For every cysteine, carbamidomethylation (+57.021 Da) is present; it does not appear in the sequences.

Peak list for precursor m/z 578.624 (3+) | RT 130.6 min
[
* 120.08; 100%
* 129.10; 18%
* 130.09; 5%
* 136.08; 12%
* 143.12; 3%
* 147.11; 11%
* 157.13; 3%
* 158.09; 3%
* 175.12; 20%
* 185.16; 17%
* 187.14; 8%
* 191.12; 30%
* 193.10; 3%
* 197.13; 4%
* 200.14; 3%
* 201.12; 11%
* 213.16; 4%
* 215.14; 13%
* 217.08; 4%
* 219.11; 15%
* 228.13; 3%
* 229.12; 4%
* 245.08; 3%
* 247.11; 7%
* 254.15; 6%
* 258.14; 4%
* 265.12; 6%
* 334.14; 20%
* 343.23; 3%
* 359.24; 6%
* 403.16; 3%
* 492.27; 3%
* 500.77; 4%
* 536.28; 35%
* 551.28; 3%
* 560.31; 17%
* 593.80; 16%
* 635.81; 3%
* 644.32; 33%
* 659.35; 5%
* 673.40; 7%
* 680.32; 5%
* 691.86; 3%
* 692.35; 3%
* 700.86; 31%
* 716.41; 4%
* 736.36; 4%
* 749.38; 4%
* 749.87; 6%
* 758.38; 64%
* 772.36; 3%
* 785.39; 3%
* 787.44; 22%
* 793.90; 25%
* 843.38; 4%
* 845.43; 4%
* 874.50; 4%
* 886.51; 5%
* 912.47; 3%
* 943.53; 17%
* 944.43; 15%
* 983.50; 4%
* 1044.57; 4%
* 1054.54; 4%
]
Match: FADLTDAANRNGEALR
Assignment confidence: 99%
Formula: C72H116N24O26; Calculated mass: 1732.8493 Da; Explained intensity: 67%; Bonds covered: 10 of 15; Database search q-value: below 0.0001; Source protein: Glial fibrillary acidic protein (gfap, Q58EE9); Protein positions: 273-288; Organism: Danio rerio
Assignments:
120.08: Imm-F
758.38: y14²⁺
536.28: y10²⁺
644.32: y12²⁺
700.86: y13²⁺
191.12: a2
793.90: y15²⁺
334.14: b3
175.12: y1
593.80: y11²⁺
219.11: b2
215.14: internal-LT
201.12: internal-DL-CO
187.14: internal-LT-CO
359.24: y3
749.87: y14-NH3²⁺
659.35: y6
217.08: internal-TD
229.12: internal-DL
749.38: y14-H2O²⁺
500.77: y9²⁺
1054.54: y10-NH3
983.50: y9-NH3
197.13: internal-LT-H2O
692.35: y13-NH3²⁺
785.39: y15-NH3²⁺
691.86: y13-H2O²⁺
158.09: y1-NH3
635.81: y12-NH3²⁺

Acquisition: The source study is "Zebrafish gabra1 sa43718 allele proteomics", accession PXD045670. Taxonomy: Danio rerio. Proteolysis was carried out with trypsin. Data acquired on Q Exactive.